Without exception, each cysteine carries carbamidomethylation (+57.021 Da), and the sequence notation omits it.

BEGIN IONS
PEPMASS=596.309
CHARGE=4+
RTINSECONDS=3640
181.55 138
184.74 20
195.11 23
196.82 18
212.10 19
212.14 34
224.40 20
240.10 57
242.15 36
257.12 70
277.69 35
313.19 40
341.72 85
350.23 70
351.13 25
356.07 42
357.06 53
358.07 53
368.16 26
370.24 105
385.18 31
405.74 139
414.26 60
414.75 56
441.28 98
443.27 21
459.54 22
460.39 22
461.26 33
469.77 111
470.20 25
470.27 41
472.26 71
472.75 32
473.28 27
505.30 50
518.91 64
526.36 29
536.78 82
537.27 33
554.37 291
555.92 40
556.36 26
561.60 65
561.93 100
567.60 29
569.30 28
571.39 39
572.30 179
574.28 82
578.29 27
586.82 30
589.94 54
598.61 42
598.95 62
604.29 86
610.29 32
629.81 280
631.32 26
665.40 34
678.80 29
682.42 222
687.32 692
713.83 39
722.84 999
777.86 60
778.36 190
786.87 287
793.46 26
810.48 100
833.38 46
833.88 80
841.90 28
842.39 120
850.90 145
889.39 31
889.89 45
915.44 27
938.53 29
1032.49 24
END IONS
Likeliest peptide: KIQALQQQADDAEDRAQGLQR
Reliability: firm
Elemental formula: C97H164N34O36 | Source protein: Tropomyosin alpha-4 chain (Tpm4, Q6IRU2) | Residues: 13-33 | Taxon: Mus musculus | Neutral mass: 2381.207 Da
What each peak is: b4-H2O++ (212.14) | IQ internal (242.15) | QQ internal (257.12) | b5++ (277.69) | IQA internal (313.19) | b6++ (341.72) | b3 (370.24) | QQQ internal (385.18) | b7++ (405.74) | b4 (441.28) | b8-NH3++ (461.26) | b8++ (469.77) | y8++ (472.26) | y4 (473.28) | b9++ (505.30) | y9++ (536.78) | b5 (554.37) | y15+++ (567.60) | y10++ (572.30) | y16+++ (610.29) | y11++ (629.81) | b6-NH3 (665.40) | b6 (682.42) | y12++ (687.32) | y13-H2O++ (713.83) | y13++ (722.84) | y14-NH3++ (778.36) | y14++ (786.87) | b7-NH3 (793.46) | b7 (810.48) | y15-H2O++ (841.90) | y15-NH3++ (842.39) | y15++ (850.90) | b8 (938.53)

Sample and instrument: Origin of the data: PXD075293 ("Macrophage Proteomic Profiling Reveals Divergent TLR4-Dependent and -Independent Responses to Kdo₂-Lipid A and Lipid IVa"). Sample source (organism): Mus musculus. Urea lysis, TCEP reduction, iodoacetamide alkylation, overnight trypsin digestion, C18 ZipTip desalting; nano-LC C18 50 cm column, 190 min gradient, Orbitrap Fusion Eclipse, positive mode, data-dependent HCD, label-free. The sample: strain: immortalized bone-marrow-derived macrophages (iBMDM); material: cells; genotype: AOAH knockout; treatment: Pam3CSK4 priming then transfected Kdo2-lipid A (double stimulation); time: 6 h priming then 24 h transfection. For digestion, trypsin was used. Fragment ions were generated by HCD.